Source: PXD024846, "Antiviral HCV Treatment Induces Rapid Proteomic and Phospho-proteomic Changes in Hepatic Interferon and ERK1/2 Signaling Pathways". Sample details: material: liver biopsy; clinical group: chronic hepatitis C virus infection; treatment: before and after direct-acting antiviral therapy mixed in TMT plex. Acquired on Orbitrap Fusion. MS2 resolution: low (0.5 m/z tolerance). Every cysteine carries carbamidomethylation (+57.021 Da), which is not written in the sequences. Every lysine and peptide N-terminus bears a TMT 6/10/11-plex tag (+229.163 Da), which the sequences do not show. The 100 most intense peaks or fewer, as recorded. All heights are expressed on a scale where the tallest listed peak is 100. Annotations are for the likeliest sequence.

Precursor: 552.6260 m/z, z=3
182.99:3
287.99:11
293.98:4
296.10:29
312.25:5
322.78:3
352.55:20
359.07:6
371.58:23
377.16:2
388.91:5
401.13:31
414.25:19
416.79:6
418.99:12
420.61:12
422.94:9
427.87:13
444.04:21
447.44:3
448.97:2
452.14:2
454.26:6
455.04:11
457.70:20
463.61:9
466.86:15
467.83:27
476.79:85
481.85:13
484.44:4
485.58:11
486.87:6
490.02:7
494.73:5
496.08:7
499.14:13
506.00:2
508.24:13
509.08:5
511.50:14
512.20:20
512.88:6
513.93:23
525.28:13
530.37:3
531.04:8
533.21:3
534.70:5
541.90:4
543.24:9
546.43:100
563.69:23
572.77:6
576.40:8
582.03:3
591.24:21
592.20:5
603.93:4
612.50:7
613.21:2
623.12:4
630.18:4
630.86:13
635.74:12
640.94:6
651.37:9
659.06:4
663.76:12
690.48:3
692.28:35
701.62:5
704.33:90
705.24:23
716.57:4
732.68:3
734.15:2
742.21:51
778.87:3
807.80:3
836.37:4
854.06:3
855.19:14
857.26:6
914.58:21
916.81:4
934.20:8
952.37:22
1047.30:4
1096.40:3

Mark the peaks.
287.99 y2
296.10 b3²⁺
322.78 y6-H3PO4²⁺
371.58 y6²⁺
401.13 b5²⁺
414.25 y4-H3PO4
427.87 y8-H3PO4²⁺ or y7²⁺
455.04 y3
457.70 b6²⁺
467.83 y8-H2O²⁺
476.79 y8²⁺
508.24 b7²⁺
512.20 y4
533.21 y9²⁺
543.24 y5-H3PO4
546.43 prec-H2O³⁺
572.77 b8²⁺
591.24 b3
592.20 b3 M+1
635.74 b10-H3PO4²⁺
663.76 y11²⁺
692.28 b11-H3PO4²⁺
704.33 b4
705.24 b4 M+1
742.21 y6
855.19 y7
914.58 b6
952.37 y8

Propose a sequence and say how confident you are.
TLM(ox)LPLTEGS(ph)LR
P(correct): 99%

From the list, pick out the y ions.
y2, y3, y4, y6, y7, y8, y9 and y11.

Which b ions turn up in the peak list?
b3, b4, b5, b6, b7 and b8.

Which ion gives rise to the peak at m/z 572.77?
m/z 572.77 = b8²⁺; the first 8 residues (TLMLPLTE), charge 2+.

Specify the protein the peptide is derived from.
Mitoguardin 2 (MIGA2, Q7L4E1), residues 267 to 278.